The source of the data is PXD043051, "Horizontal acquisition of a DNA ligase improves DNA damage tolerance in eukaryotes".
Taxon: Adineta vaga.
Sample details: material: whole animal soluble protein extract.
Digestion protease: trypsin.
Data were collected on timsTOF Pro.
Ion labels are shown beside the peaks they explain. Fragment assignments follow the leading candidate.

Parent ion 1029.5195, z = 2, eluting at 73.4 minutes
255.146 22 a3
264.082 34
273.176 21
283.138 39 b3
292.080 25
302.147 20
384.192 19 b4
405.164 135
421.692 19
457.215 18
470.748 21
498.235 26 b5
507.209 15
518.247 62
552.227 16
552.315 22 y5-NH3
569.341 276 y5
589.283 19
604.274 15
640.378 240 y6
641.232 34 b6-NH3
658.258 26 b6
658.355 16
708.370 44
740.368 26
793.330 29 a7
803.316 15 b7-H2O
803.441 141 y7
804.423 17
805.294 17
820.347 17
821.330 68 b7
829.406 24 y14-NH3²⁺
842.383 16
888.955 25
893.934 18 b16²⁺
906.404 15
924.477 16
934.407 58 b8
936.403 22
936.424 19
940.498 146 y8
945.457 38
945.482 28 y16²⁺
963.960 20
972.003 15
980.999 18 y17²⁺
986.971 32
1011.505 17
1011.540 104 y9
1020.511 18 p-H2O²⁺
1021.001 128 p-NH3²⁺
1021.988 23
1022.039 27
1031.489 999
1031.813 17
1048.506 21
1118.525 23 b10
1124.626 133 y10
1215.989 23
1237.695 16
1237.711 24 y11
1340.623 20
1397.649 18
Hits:
* PANTNC[+57.0215]YILAHYAPSIPR, firm
Modified residues: carbamidomethylation on C6
Formula: C92H140N26O26S
Calculated monoisotopic mass: 2057.0153 Da
Error: +4.5 ppm
Explained intensity: 46%
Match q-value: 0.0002
Cleavage: one end was not made by the enzyme
Residues whose order the peaks leave open: P14-I16, P17-R18